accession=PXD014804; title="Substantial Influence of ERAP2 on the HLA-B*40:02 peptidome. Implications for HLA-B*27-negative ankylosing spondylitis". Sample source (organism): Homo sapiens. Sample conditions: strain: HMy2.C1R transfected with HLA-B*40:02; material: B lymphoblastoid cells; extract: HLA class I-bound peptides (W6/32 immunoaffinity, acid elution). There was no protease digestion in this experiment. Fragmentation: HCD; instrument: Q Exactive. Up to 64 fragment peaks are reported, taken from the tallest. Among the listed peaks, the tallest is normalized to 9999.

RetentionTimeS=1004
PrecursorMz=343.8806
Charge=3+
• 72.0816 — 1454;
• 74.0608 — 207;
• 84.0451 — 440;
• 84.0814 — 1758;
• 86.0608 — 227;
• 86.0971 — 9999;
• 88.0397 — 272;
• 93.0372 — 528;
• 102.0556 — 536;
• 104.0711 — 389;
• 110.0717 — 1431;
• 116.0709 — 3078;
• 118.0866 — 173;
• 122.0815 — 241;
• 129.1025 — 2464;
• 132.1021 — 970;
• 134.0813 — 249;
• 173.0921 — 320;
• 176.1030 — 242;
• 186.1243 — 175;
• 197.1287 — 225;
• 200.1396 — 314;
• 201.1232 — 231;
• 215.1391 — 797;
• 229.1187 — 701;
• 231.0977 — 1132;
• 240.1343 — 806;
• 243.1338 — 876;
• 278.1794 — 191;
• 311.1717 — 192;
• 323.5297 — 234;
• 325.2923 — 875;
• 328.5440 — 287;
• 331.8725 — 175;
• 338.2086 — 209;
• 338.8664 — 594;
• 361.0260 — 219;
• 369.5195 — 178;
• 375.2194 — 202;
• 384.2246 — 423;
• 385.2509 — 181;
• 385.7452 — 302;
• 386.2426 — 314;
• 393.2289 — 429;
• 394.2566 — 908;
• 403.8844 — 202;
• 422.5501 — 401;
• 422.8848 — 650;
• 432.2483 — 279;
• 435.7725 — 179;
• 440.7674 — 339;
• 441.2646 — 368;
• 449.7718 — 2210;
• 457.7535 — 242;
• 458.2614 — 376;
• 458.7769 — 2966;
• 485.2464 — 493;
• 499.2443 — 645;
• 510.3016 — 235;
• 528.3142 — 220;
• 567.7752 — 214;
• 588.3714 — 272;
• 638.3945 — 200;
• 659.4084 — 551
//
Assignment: IEKAQLKSL
Confidence in the match: tentative
Other contenders: LEKAKAKEL, speculative
More than one sequence is compatible with the scan.
Precursor neutral mass: 1028.620 Da
Annotated peaks (top candidate): 132.1021: y1, 588.3714: y5, 659.4084: y6, 394.2566: y7++, 458.7769: y8++, 243.1338: b2, 449.7718: b8++, 201.1232: y2-H2O, 385.2509: y7-H2O++, 385.7452: y7-NH3++, 440.7674: b8-H2O++, 215.1391: a2, 338.2086: precursor-NH3+++, 200.1396: internal KA, 84.0451: Imm-E-H2O, 84.0814: Imm-K-NH3, 86.0971: Imm-L/I, 102.0556: Imm-E, 441.2646: b8-H2O++ isotope